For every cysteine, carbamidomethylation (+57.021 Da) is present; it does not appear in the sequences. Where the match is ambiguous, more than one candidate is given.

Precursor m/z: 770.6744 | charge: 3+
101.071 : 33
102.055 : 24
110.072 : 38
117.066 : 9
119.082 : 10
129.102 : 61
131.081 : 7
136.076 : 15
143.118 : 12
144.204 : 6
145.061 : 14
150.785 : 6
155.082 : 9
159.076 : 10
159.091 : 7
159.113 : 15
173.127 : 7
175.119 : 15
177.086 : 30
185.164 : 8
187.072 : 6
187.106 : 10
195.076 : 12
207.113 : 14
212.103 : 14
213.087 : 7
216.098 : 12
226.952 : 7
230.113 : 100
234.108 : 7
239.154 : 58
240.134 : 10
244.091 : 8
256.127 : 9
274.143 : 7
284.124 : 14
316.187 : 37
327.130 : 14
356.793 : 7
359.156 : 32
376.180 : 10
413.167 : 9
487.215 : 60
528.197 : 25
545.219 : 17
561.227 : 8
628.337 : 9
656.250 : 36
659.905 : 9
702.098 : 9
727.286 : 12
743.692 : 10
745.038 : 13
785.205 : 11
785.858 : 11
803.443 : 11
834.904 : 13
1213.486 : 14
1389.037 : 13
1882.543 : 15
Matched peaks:
y2 +SA	177.086
y3 +G	234.108
b2 +TQ	230.113
b3 +E	359.156
b4 +Q	487.215
b11	1213.486
y2-H2O	159.076
y3-H2O	216.098
b2-H2O	212.103
b2-NH3	213.087
internal-PGE	284.124
internal-PGEE	413.167
internal-PGEEDQ	656.250
imm. Q	101.071
imm. E	102.055
Shortlist:
* TQEQPGEEDQAVSVSFGGTEGSA, probability 0.90
Chemical formula: C94H144N26O42
Theoretical neutral mass: 2308.9931 Da
Matched intensity: 39%
Bonds covered: 6 of 22
Protein's organism: Mus musculus
Order not shown by the fragments: T1-Q2, P5-A11, V12-E20, S22-A23

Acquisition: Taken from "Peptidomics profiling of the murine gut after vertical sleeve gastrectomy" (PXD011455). Organism: Mus musculus. Sample details: extract: 80% acetonitrile supernatant, HLB solid phase extraction, reduced and alkylated peptides. The samples were not digested with a protease. Instrument: Q Exactive.